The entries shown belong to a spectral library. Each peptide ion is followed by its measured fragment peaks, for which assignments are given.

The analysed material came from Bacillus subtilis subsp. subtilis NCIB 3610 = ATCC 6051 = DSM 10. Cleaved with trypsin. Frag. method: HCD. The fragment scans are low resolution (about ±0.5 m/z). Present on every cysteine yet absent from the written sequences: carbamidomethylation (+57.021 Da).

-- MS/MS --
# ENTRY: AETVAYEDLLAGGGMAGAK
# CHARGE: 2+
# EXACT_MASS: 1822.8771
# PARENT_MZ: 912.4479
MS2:
m/z 201.10 intensidad 42 (b2) | m/z 207.16 intensidad 8 | m/z 213.09 intensidad 19 | m/z 235.11 intensidad 11 | m/z 272.13 intensidad 23
m/z 275.18 intensidad 31 (y3) | m/z 284.17 intensidad 75 (b3-18) | m/z 285.08 intensidad 8 | m/z 302.11 intensidad 59 (b3) | m/z 302.98 intensidad 8
m/z 312.14 intensidad 12 | m/z 342.22 intensidad 10 | m/z 343.11 intensidad 10 | m/z 344.13 intensidad 28 | m/z 346.15 intensidad 32 (y4)
m/z 355.17 intensidad 36 | m/z 356.17 intensidad 11 | m/z 373.09 intensidad 20 (a4) | m/z 374.20 intensidad 10 | m/z 383.17 intensidad 40 (b4-18)
m/z 401.17 intensidad 19 (b4) | m/z 408.12 intensidad 13 | m/z 409.07 intensidad 9 | m/z 426.23 intensidad 16 | m/z 427.24 intensidad 13
m/z 429.19 intensidad 15 | m/z 444.27 intensidad 13 (a5) | m/z 454.14 intensidad 25 (b5-18) | m/z 455.26 intensidad 10 (b5-18 iso1) | m/z 456.15 intensidad 9
m/z 457.15 intensidad 21 | m/z 458.13 intensidad 13 | m/z 472.19 intensidad 30 (b5) | m/z 473.20 intensidad 16 | m/z 477.16 intensidad 14 (y5)
m/z 479.07 intensidad 8 | m/z 484.12 intensidad 9 | m/z 528.21 intensidad 10 | m/z 534.16 intensidad 22 (y6) | m/z 536.24 intensidad 10
m/z 546.18 intensidad 9 | m/z 555.15 intensidad 9 | m/z 556.15 intensidad 14 | m/z 571.14 intensidad 16 | m/z 572.13 intensidad 12
m/z 591.23 intensidad 29 (y7) | m/z 592.18 intensidad 14 (y7 iso1) | m/z 617.14 intensidad 9 | m/z 635.20 intensidad 10 (b6) | m/z 648.20 intensidad 100 (y8)
m/z 649.34 intensidad 13 (y8 iso1) | m/z 670.19 intensidad 8 | m/z 700.31 intensidad 12 | m/z 719.22 intensidad 91 (y9) | m/z 720.31 intensidad 23 (y9 iso1)
m/z 799.21 intensidad 8 | m/z 813.29 intensidad 9 | m/z 832.55 intensidad 73 (y10) | m/z 894.39 intensidad 8 | m/z 945.47 intensidad 33 (y11)
m/z 1060.54 intensidad 45 (y12) | m/z 1061.70 intensidad 10 (y12 iso1) | m/z 1189.53 intensidad 49 (y13) | m/z 1190.66 intensidad 16 (y13 iso1)
Reliability: 99%

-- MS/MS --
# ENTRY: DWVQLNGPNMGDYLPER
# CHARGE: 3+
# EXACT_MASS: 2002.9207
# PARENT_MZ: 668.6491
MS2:
m/z 201.13 intensidad 27 (y3(2+) or b3(2+)) | m/z 213.18 intensidad 16 | m/z 215.17 intensidad 14 | m/z 227.20 intensidad 21 | m/z 228.14 intensidad 22
m/z 229.12 intensidad 16 | m/z 245.09 intensidad 17 | m/z 246.20 intensidad 12 | m/z 249.13 intensidad 12 | m/z 253.13 intensidad 16
m/z 257.17 intensidad 25 | m/z 258.15 intensidad 26 | m/z 274.10 intensidad 46 (a2) | m/z 284.14 intensidad 25 (b2-18) | m/z 286.18 intensidad 12 (y2-18)
m/z 300.28 intensidad 12 | m/z 302.18 intensidad 100 (b2) | m/z 303.14 intensidad 38 | m/z 303.96 intensidad 13 | m/z 339.09 intensidad 13
m/z 341.19 intensidad 19 | m/z 355.12 intensidad 16 | m/z 357.15 intensidad 15 | m/z 359.13 intensidad 12 | m/z 361.10 intensidad 14
m/z 367.05 intensidad 15 | m/z 371.25 intensidad 15 | m/z 383.20 intensidad 17 (b3-18 or y3-18) | m/z 384.15 intensidad 16 | m/z 387.17 intensidad 13
m/z 388.07 intensidad 14 | m/z 399.21 intensidad 12 | m/z 401.17 intensidad 91 (y3) | m/z 413.18 intensidad 12 | m/z 416.24 intensidad 24
m/z 440.16 intensidad 13 | m/z 442.13 intensidad 13 | m/z 445.48 intensidad 13 | m/z 484.06 intensidad 17 | m/z 485.26 intensidad 12
m/z 503.15 intensidad 12 | m/z 514.18 intensidad 31 (y4) | m/z 521.19 intensidad 12 | m/z 529.24 intensidad 19 (b4) | m/z 530.34 intensidad 12
m/z 537.09 intensidad 17 | m/z 555.15 intensidad 26 | m/z 583.29 intensidad 13 | m/z 605.07 intensidad 12 | m/z 618.59 intensidad 17
m/z 619.32 intensidad 15 | m/z 640.19 intensidad 16 | m/z 643.40 intensidad 26 | m/z 650.19 intensidad 21 | m/z 651.13 intensidad 12
m/z 659.89 intensidad 14 | m/z 677.26 intensidad 39 (y5) | m/z 694.14 intensidad 18 | m/z 792.21 intensidad 19 (y6) | m/z 849.29 intensidad 54 (y7)
m/z 850.34 intensidad 16 (y7 iso1) | m/z 980.35 intensidad 16 (y8) | m/z 1094.57 intensidad 11 (y9) | m/z 1124.51 intensidad 18
Reliability: 99%

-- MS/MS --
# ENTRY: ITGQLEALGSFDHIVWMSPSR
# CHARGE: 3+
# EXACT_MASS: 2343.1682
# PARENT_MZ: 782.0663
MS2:
m/z 213.19 intensidad 31 | m/z 214.11 intensidad 18 | m/z 215.16 intensidad 100 (b2) | m/z 227.11 intensidad 28 | m/z 228.12 intensidad 27
m/z 242.16 intensidad 38 | m/z 243.14 intensidad 21 | m/z 254.23 intensidad 26 (b3-18) | m/z 258.19 intensidad 21 | m/z 284.10 intensidad 39
m/z 287.14 intensidad 59 | m/z 289.18 intensidad 21 (y5(2+)) | m/z 296.07 intensidad 22 | m/z 299.15 intensidad 24 | m/z 301.16 intensidad 42
m/z 314.10 intensidad 30 | m/z 341.13 intensidad 25 (y3-18) | m/z 342.06 intensidad 24 | m/z 355.15 intensidad 23 | m/z 359.21 intensidad 44 (y3)
m/z 385.11 intensidad 27 | m/z 400.18 intensidad 53 (b4) | m/z 423.34 intensidad 19 | m/z 446.17 intensidad 48 (y4) | m/z 468.20 intensidad 20
m/z 495.09 intensidad 29 | m/z 496.18 intensidad 23 | m/z 499.25 intensidad 19 | m/z 509.36 intensidad 18 | m/z 512.00 intensidad 18
m/z 531.44 intensidad 20 | m/z 555.06 intensidad 19 | m/z 556.33 intensidad 28 | m/z 575.35 intensidad 26 | m/z 577.45 intensidad 36 (y5)
m/z 612.40 intensidad 23 | m/z 657.20 intensidad 26 | m/z 669.23 intensidad 19 | m/z 711.31 intensidad 18 | m/z 724.39 intensidad 49
m/z 758.34 intensidad 20 | m/z 759.82 intensidad 71 (y13(2+)) | m/z 763.23 intensidad 66 (y6) | m/z 764.26 intensidad 96 | m/z 765.33 intensidad 18
m/z 772.94 intensidad 39 | m/z 816.65 intensidad 57 (y14(2+)) | m/z 852.07 intensidad 74 (y15(2+)) | m/z 857.41 intensidad 21 | m/z 862.17 intensidad 84 (y7)
m/z 863.21 intensidad 27 (y7 iso1) | m/z 907.37 intensidad 23 | m/z 916.28 intensidad 25 | m/z 916.92 intensidad 34 (y16(2+)) | m/z 918.24 intensidad 22
m/z 938.27 intensidad 19 | m/z 940.46 intensidad 18 | m/z 970.34 intensidad 20 (b10) | m/z 973.00 intensidad 91 (y17(2+)) | m/z 975.39 intensidad 26 (y8)
m/z 1065.69 intensidad 61 (y19(2+)) | m/z 1112.62 intensidad 34 (y9) | m/z 1149.55 intensidad 28 | m/z 1150.54 intensidad 27
Reliability: 99%